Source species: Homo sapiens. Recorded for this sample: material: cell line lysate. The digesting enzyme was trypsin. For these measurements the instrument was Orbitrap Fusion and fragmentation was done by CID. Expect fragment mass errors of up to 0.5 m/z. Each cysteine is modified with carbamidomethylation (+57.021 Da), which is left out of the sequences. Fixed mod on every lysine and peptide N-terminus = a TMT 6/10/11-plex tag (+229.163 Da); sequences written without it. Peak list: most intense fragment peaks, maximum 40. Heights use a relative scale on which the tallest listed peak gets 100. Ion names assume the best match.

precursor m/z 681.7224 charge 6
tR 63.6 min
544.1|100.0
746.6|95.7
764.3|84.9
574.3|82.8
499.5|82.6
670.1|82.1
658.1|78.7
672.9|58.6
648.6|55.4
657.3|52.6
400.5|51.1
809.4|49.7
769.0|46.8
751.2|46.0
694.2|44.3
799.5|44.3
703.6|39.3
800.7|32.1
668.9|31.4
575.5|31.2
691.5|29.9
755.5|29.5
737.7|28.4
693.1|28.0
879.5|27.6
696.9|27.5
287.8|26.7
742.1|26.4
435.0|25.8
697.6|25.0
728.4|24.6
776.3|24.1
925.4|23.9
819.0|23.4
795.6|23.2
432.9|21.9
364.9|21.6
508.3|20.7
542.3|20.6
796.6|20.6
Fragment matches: 574.3 [y3+ +PTK]; 287.8 [y3++]; 746.6 [y5+ +AT]; 693.1 [y11++]; 542.3 [b4+]; 728.4 [b5+ +W]; 799.5 [b6+ +A]; 508.3 [b8++ +SE]; 364.9 [b5++ or y5-H2O++]
Candidate peptides: {"LAGAWASEAYSPQGLKPVVSTEAPPIIFATPTK": "60%"}